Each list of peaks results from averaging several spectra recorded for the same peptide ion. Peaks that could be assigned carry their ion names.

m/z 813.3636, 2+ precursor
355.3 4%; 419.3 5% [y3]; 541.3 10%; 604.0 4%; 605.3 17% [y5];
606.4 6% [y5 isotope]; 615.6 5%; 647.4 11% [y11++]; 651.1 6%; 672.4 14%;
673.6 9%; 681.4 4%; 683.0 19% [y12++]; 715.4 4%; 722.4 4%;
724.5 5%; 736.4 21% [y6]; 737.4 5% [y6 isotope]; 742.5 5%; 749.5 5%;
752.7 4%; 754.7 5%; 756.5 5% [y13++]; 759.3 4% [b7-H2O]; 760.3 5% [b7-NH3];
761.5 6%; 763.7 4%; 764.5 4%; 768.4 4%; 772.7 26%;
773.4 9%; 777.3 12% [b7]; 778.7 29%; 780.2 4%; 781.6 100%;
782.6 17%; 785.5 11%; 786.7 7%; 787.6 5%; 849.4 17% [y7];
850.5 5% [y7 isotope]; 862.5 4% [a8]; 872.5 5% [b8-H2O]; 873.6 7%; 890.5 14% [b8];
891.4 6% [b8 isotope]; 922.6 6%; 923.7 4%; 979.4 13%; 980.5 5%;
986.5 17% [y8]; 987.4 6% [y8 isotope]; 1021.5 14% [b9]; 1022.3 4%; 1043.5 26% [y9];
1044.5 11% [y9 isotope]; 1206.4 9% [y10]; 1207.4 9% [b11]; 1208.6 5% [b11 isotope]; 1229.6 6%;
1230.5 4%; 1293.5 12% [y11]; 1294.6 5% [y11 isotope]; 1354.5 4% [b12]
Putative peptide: NFASYGHLMGEM(+15.99)PR, near certain
Molecular formula: C70H104N20O21S2; Calculated mass: 1624.7126 Da; Matched intensity: 44%; From protein: Selenide, water dikinase (selD, P16456); Residues: 277-290; Organism: Escherichia coli

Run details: The biological material was derived from Escherichia coli. Fragmentation method: CID. MS2 resolution: low (0.5 m/z tolerance).